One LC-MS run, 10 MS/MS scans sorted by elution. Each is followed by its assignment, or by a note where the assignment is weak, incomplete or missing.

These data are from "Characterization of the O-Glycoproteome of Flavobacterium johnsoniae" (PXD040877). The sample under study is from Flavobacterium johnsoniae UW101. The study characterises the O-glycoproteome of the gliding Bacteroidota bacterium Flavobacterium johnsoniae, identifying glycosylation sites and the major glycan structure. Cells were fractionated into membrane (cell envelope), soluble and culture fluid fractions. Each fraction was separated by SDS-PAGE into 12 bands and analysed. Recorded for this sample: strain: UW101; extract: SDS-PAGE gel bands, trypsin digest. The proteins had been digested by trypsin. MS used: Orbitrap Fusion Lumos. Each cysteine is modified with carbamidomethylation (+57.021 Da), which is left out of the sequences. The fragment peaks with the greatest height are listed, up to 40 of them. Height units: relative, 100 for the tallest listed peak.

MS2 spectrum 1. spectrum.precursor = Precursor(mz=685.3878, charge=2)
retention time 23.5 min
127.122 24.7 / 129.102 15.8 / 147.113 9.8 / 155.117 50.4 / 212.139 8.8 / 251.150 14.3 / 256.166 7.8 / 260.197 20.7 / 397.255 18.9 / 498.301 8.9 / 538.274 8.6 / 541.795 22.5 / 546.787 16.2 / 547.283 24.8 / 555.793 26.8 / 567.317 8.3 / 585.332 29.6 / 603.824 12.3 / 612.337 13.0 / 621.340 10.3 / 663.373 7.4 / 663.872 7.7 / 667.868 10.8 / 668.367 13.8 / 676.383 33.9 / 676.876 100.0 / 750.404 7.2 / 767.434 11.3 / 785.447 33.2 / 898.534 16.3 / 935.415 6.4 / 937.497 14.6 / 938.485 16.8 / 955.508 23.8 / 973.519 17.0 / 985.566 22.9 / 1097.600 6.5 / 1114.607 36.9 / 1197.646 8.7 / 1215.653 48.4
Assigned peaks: y1 +K at 147.113; y2 +L at 260.197; y3 +H at 397.255; y4 +T at 498.301; y8 at 898.534; y9 +S at 985.566; y10 +E at 1114.607; y11 +T at 1215.653; b1 +[Delta:H(2)C(2)]-K at 155.117; b2 +T at 256.166; b7 at 785.447; b9 +ST at 973.519; b10(2+) +H at 555.793; b11(2+) +L at 612.337; y1-H2O at 129.102; y11-H2O at 1197.646; b5-H2O at 567.317; b6-H2O at 668.367; b7-H2O at 767.434; b9-H2O at 955.508; b10-H2O(2+) at 546.787; b10-NH3(2+) at 547.283; b11-NH3(2+) at 603.824; a1 at 127.122; precursor-H2O(2+) at 676.383; precursor-NH3(2+) at 676.876; HL internal at 251.150
Leading candidate: [Delta:H(2)C(2)]-KTESLTVSTHLK 0.90
Protein's organism: Flavobacterium johnsoniae; Observed mass: 1368.761 Da

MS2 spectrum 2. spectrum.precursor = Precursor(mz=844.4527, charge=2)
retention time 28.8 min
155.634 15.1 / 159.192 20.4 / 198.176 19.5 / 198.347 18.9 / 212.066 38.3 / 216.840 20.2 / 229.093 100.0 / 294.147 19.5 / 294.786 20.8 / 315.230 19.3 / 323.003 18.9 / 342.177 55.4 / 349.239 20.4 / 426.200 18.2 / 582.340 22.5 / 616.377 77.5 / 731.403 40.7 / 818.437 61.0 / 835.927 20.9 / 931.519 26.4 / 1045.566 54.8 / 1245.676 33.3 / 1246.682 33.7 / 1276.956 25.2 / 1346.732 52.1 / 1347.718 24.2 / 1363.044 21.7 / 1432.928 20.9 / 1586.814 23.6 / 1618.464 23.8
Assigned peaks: y5 at 616.377; y6 +N[Deamidated] at 731.403; y7 +S at 818.437; y8 +L at 931.519; y9 +N at 1045.566; y11 +SL at 1245.676; y12 +T at 1346.732; b2 +NN at 229.093; b3 +L at 342.177; b2-NH3 at 212.066; b4-NH3 at 426.200; y11+i at 1246.682
Leading candidate: NNLTSLNLSN[Deamidated]NKNLK 0.90
Protein's organism: Flavobacterium johnsoniae; Observed mass: 1686.891 Da

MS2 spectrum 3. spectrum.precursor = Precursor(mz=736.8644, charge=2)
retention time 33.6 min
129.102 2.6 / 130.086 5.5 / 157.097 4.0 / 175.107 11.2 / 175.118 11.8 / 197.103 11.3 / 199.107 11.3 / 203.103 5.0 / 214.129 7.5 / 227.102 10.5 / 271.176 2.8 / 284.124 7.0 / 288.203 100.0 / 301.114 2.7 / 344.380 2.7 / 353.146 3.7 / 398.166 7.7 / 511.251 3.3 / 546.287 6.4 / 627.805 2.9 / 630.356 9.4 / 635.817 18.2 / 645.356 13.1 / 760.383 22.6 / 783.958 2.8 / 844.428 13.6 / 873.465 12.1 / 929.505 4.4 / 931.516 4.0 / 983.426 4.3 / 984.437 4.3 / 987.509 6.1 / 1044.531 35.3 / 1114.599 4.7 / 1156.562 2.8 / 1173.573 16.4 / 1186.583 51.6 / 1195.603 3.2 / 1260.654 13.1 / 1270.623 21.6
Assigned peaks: y1 +R at 175.118; y2 +L at 288.203; y4 +E[Methyl]D at 546.287; y5 +V at 645.356; y6 +D at 760.383; y7 +I at 873.465; y8 +N at 987.509; y9 +G at 1044.531; y10 +E at 1173.573; y11 +P at 1270.623; y11(2+) at 635.817; b2 +TT at 203.103; y2-NH3 at 271.176; a2 at 175.107; TP internal at 199.107; PE internal at 227.102; PEG internal at 284.124; EGN internal at 301.114; PEGN internal at 398.166; PEGNI internal at 511.251
Leading candidate: TTPEGNIDVE[Methyl]DLR 0.80 or TTPEGNIDVED[Methyl]LR 0.10
The fragments leave the site open.
Protein's organism: Flavobacterium johnsoniae; Observed mass: 1471.714 Da

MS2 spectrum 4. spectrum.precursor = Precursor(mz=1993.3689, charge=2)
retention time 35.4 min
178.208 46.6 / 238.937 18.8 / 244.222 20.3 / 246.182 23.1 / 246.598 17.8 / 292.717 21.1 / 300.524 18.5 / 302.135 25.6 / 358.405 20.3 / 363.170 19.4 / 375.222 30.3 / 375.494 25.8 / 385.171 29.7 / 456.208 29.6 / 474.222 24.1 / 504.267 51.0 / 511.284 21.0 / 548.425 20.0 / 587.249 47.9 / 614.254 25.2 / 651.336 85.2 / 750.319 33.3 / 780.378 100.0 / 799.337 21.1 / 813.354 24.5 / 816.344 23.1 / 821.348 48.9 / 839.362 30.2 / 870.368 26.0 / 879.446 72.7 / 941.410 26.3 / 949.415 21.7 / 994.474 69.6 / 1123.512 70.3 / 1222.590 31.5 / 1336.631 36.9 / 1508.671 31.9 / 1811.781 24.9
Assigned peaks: y2 +VK at 246.182; y3 +E at 375.222; y4 +E at 504.267; y5 +F at 651.336; y6 +E at 780.378; y7 +V at 879.446; y8 +D at 994.474; y9 +E at 1123.512; y10 +V at 1222.590; y11 +N at 1336.631; y13 +GD at 1508.671; b5 at 474.222; b8 +MYA at 839.362; b4-H2O at 385.171; b5-H2O at 456.208; b6-H2O at 587.249; b7-H2O at 750.319; b8-H2O at 821.348; b9-H2O at 949.415; ATE internal at 302.135; YAQ internal at 363.170
Leading candidate: TATEAMYAQGGDQGQQAAPQQEQSGDNVEDVEFEEVK picked at isotope +1 0.85
Protein's organism: Flavobacterium johnsoniae; Observed mass: 3984.723 Da (M+1 peak)

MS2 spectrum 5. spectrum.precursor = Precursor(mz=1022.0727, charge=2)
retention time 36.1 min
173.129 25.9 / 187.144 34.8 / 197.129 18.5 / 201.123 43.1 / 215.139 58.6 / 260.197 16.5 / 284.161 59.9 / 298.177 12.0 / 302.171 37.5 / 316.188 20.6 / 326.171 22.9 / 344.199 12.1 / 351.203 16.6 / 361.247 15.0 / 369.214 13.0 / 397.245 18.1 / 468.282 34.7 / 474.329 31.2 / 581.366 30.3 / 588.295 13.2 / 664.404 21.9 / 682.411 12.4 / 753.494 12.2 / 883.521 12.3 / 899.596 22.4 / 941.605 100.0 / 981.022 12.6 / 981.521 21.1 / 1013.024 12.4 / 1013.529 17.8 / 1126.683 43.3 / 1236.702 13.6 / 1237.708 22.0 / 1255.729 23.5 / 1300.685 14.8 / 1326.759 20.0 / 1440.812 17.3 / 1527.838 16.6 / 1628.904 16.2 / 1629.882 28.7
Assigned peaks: y2 +IK at 260.197; y3 +T at 361.247; y4 +L at 474.329; y8 at 941.605; y10 +GQ at 1126.683; y11 +E at 1255.729; y12 +A at 1326.759; y13 +N at 1440.812; y14 +S at 1527.838; y15 +T at 1628.904; b2 +TV at 201.123; b3 +T at 302.171; y11-H2O at 1237.708; b3-H2O at 284.161; b4-H2O at 397.245; a2 at 173.129; TI-CO internal at 187.144; TI-H2O internal at 197.129; TI internal at 215.139; TIT-H2O internal at 298.177; TIT internal at 316.188; PTK[Acetyl]-H2O internal at 351.203; PTK[Acetyl] internal at 369.214; PTK[Acetyl]V internal at 468.282; PTK[Acetyl]VL internal at 581.366; PTK[Acetyl]VLT internal at 682.411
Leading candidate: TVTITSNAEGQPTK[Acetyl]VLTIK 0.90
Protein's organism: Flavobacterium johnsoniae; Observed mass: 2042.131 Da

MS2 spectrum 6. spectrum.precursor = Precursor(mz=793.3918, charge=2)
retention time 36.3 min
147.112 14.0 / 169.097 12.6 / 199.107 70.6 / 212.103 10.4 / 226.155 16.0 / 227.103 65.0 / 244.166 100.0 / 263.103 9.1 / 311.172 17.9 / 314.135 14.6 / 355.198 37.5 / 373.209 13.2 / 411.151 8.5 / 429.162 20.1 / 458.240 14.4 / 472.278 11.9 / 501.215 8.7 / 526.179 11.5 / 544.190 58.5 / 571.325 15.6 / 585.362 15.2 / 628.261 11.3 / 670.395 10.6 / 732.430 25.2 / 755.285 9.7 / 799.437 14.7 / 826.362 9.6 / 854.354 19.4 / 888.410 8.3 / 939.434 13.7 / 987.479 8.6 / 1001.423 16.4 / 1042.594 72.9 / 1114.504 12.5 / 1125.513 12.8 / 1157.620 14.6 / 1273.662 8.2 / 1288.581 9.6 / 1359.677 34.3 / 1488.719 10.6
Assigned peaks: y1 +K at 147.112; y2 +P at 244.166; y3 +E at 373.209; y4 +V at 472.278; y5 +L at 585.362; y6 +F at 732.430; y9 +PNV at 1042.594; y10 +D at 1157.620; y12 +SD at 1359.677; y13 +E at 1488.719; b2 +PE at 227.103; b3 +S at 314.135; b4 +D at 429.162; b5 +D at 544.190; b7 +PN at 755.285; b8 +V at 854.354; b9 +F at 1001.423; b10 +L at 1114.504; y2-H2O at 226.155; y3-H2O at 355.198; b4-H2O at 411.151; b5-H2O at 526.179; a2 at 199.107; a8 at 826.362; PN internal at 212.103; PNV internal at 311.172; PNVF internal at 458.240; PNVFL internal at 571.325; PNVFLV internal at 670.395
Leading candidate: PESDDPNVFLVEPK 0.99
Protein's organism: Flavobacterium johnsoniae; Observed mass: 1584.769 Da

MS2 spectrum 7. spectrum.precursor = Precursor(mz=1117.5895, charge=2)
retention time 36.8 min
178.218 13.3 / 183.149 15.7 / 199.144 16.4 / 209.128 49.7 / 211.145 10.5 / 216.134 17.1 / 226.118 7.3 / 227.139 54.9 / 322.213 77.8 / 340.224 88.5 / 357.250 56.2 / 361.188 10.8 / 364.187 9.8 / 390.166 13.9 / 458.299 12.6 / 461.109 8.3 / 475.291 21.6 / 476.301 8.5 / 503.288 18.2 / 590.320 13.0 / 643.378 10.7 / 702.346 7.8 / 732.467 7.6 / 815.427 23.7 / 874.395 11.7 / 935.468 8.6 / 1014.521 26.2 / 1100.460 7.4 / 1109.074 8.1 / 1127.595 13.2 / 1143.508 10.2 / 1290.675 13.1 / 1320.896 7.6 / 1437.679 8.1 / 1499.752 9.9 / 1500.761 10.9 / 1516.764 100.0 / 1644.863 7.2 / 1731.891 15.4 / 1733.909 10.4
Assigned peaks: y3 +PIK at 357.250; y4 +T at 458.299; y6 +NA at 643.378; y8 +GD at 815.427; y10 +AQ at 1014.521; y12 +YL at 1290.675; y14 +PE at 1516.764; y15 +K at 1644.863; y16 +S at 1731.891; b2 +[Delta:H(2)C(2)]-IS at 227.139; b3 +L at 340.224; b4 +Y at 503.288; b5 +S at 590.320; y14-NH3 at 1499.752; b2-H2O at 209.128; b3-H2O at 322.213; a2 at 199.144; a4 at 475.291; precursor-NH3(2+) at 1109.074; PI-CO internal at 183.149; PI internal at 211.145; SK internal at 216.134; SLY internal at 364.187; PEY internal at 390.166; PEYLAQ internal at 702.346; y14-NH3+i at 1500.761
Leading candidate: [Delta:H(2)C(2)]-ISLYSKPEYLAQGDNATPIK 0.90
Protein's organism: Flavobacterium johnsoniae; Observed mass: 2233.164 Da

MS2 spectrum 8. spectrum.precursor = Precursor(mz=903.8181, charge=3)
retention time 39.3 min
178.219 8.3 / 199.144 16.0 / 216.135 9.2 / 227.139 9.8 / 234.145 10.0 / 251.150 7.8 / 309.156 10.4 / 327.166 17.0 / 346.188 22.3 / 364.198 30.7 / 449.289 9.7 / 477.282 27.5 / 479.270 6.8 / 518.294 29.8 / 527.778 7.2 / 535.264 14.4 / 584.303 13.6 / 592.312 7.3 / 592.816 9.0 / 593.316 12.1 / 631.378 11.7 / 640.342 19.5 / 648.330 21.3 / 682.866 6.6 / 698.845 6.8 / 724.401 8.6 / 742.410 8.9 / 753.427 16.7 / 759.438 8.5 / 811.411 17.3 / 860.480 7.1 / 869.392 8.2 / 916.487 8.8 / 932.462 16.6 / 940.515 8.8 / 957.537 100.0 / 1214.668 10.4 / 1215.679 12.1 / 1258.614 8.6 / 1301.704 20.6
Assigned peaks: y2 +SK at 234.145; y5 +GNL at 518.294; y6 +I at 631.378; y7 +Q at 759.438; y8 +T at 860.480; y9 +P at 957.537; y9(2+) at 479.270; y12 +GSI at 1214.668; y13 +S at 1301.704; b2 +[Delta:H(2)C(2)]-VT at 227.139; b3 +H at 364.198; b4 +L at 477.282; b5 +Y at 640.342; b6 +L at 753.427; b7 +Y at 916.487; b9(2+) +HN at 584.303; b10(2+) +Q at 648.330; y2-H2O at 216.135; y7-NH3 at 742.410; y9-NH3 at 940.515; b3-H2O at 346.188; b14-H2O(2+) at 811.411; a2 at 199.144; a4 at 449.289; HL internal at 251.150; PTQ-H2O internal at 309.156; PTQ internal at 327.166; y12+i at 1215.679
Leading candidate: [Delta:H(2)C(2)]-VTHLYLYHNQLSGSIPTQIGNLSK 0.90
Protein's organism: Flavobacterium johnsoniae; Observed mass: 2708.432 Da

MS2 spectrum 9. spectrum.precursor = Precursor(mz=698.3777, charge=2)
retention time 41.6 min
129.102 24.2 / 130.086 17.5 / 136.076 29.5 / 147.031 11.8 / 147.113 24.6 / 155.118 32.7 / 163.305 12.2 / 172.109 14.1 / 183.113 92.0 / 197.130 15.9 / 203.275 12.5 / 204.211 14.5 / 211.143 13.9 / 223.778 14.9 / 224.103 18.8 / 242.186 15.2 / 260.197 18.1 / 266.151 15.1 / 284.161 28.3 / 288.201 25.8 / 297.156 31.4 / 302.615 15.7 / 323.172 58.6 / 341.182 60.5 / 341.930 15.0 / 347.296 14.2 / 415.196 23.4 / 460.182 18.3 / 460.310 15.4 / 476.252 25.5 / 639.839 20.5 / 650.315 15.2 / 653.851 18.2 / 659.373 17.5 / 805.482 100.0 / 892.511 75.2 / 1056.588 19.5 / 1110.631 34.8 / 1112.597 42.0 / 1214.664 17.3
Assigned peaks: y1 +K at 147.113; y2 +I at 260.197; y4 +SL at 460.310; y7 +PTF at 805.482; y8 +S at 892.511; y10 +GY at 1112.597; b2 +[Delta:H(2)C(2)]-VG at 183.113; b3 +T at 284.161; b4 +G at 341.182; y1-H2O at 129.102; y1-NH3 at 130.086; y2-H2O at 242.186; b3-H2O at 266.151; b4-H2O at 323.172; a2 at 155.118; PTFSLI internal at 659.373; Imm-Y at 136.076
Leading candidate: [Delta:H(2)C(2)]-VGTGYSPTFSLIK 0.90
Protein's organism: Flavobacterium johnsoniae; Observed mass: 1394.741 Da

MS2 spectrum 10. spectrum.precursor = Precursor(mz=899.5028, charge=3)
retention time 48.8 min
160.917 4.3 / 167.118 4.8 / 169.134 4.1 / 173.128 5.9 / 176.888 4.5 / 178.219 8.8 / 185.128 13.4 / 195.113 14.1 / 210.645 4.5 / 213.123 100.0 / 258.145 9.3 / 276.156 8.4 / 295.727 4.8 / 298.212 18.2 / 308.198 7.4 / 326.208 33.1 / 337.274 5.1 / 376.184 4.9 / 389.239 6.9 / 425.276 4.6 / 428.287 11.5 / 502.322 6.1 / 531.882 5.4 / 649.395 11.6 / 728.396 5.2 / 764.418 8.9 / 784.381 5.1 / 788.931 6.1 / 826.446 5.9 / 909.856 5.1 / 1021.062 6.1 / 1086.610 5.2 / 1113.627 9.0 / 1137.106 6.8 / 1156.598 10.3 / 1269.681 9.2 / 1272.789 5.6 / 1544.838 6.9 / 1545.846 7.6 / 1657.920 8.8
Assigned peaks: y2 +EK at 276.156; y3 +L at 389.239; y4 +L at 502.322; y5 +F at 649.395; y6 +D at 764.418; y9 +HLV at 1113.627; y13 at 1544.838; y14 +L at 1657.920; b2 +[Acetyl]-IG at 213.123; b3 +I at 326.208; b4 +V at 425.276; y2-H2O at 258.145; b2-H2O at 195.113; b3-H2O at 308.198; a2 at 185.128; a3 at 298.212; y13+i at 1545.846
Leading candidate: [Acetyl]-IGIVTNQTGILSDKTHLVDFLLEK 0.40
Observed mass: 2695.487 Da